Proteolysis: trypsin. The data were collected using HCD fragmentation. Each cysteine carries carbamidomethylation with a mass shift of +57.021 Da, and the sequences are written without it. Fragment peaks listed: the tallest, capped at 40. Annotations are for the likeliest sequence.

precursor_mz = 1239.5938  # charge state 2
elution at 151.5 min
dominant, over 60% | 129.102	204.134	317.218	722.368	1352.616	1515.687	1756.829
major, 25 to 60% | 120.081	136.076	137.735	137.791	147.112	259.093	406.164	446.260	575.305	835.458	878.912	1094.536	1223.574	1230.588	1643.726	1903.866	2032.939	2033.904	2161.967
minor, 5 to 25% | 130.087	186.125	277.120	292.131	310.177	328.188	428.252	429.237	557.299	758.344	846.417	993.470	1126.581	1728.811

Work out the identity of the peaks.
120.08: immonium F | 129.10: y1-H2O | 130.09: y1-NH3 | 136.08: immonium Y | 147.11: y1 | 186.13: y2-H2O | 204.13: y2 | 259.09: int EE | 277.12: int FE | 292.13: int YQ | 310.18: b3-H2O | 317.22: y3 | 328.19: b3 | 406.16: int FEE | 428.25: y4-H2O | 429.24: b4 | 446.26: y4 | 557.30: y5-H2O | 575.31: y5 | 722.37: y6 | 758.34: b12++ | 835.46: y7 | 846.42: b7 | 878.91: b14++ | 993.47: b8 | 1094.54: b9 | 1126.58: y9 | 1223.57: b10 | 1230.59: p-H2O++ | 1352.62: b11 | 1515.69: b12 | 1643.73: b13 | 1756.83: b14 | 1903.87: b15 | 2032.94: b16 | 2161.97: b17

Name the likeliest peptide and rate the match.
[Acetyl]-ATITCTRFTEEYQLFEELGK
Est. probability: 0.99

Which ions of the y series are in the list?
y1, y2, y3, y4, y5, y6, y7 and y9.